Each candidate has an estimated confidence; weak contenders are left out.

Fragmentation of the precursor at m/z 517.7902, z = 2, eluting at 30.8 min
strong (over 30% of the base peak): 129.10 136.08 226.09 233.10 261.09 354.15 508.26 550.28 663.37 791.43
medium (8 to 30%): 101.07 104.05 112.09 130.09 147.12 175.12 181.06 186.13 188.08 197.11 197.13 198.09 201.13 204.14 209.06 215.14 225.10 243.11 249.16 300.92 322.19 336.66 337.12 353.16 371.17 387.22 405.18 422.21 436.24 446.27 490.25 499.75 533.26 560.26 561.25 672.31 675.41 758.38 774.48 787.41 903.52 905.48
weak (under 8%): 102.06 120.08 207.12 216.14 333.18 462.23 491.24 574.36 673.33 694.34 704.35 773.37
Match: MEVTKLEGK (high)
Molecular formula: C44H79N11O15S
Precursor mass error: +17.4 ppm
Intensity explained: 23%
Cleavages seen: 8 of 8
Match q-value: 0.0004
Annotation:
ion	m/z
Imm-E	102.06
Imm-M	104.05
y1-H2O	129.10
y1-NH3	130.09
y1	147.12
y2-H2O	186.13
y2	204.14
a2	233.10
b2	261.09
y3	333.18
y4	446.27
y5	574.36
y6	675.41
y7	774.48
y8	903.52

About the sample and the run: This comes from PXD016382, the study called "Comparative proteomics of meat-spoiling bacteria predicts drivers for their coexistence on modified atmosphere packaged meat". The sample: material: bacterial cells; medium: meat simulation medium; time: exponential growth phase. Peptides were generated by digestion with trypsin. Setup: Q Exactive HF-X, HCD.